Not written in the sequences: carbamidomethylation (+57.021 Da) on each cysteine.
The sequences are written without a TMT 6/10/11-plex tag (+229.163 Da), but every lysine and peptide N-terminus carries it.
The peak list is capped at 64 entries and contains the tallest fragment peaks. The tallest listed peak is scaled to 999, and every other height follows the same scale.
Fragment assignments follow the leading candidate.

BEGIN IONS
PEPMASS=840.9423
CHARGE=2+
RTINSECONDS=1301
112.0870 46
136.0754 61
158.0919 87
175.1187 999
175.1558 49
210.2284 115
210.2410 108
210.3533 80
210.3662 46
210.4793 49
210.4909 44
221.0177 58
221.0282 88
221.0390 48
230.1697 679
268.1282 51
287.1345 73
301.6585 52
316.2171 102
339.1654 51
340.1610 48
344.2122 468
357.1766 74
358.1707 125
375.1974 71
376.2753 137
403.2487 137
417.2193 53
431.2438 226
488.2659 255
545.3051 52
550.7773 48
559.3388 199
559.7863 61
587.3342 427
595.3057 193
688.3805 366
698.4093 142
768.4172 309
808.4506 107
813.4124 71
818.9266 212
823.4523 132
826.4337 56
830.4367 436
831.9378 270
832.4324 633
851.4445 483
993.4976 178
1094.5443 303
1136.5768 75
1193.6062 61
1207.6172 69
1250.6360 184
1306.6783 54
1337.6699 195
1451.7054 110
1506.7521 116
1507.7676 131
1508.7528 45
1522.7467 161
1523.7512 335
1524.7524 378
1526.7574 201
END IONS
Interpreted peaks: y1 +R (175.1187), y3 +AE (375.1974), y5 +AV (545.3051), y8 +PST (830.4367), y9 +Y (993.4976), y10 +T (1094.5443), y11 +V (1193.6062), y12 +G (1250.6360), y13 +S (1337.6699), b1 +N (344.2122), b2 +S (431.2438), b3 +G (488.2659), b4 +V (587.3342), b5 +T (688.3805), b6 +Y (851.4445), b9 +PST (1136.5768), b10 +A (1207.6172), b11 +V (1306.6783), b13 +AE (1506.7521), y1-17 (158.0919), y2-17 (287.1345), y3-17 (358.1707), y8-17 (813.4124), a1 (316.2171), a2 (403.2487), a4 (559.3388), a6 (823.4523), precursor-18^2 (831.9378), precursor-17^2 (832.4324), int PSTA (357.1766), imm. R-17 (112.0870), imm. Y (136.0754), cleaved tag (230.1697), b13 isotope (1507.7676)
Peptide matches:
1) NSGVTYPSTAVAER (99%)
Modifications: only the fixed ones
Formula: C69[13C]4H118N19[15N]O25
Theoretical neutral mass: 1679.8682 Da
Error: +1.1 ppm
Explained intensity: 70%
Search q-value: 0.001
Observed mass: 1679.870 Da
Cleavage: one end was not made by the enzyme

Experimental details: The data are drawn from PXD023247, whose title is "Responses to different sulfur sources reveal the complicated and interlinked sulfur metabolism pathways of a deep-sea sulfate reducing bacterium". The biological source of the sample is Oceanidesulfovibrio marinus. Sample details: run type: fraction series; strain: CS1; material: cells. Proteins were proteolysed with trypsin. Tandem mass spectra were obtained on Q Exactive Plus by means of HCD fragmentation.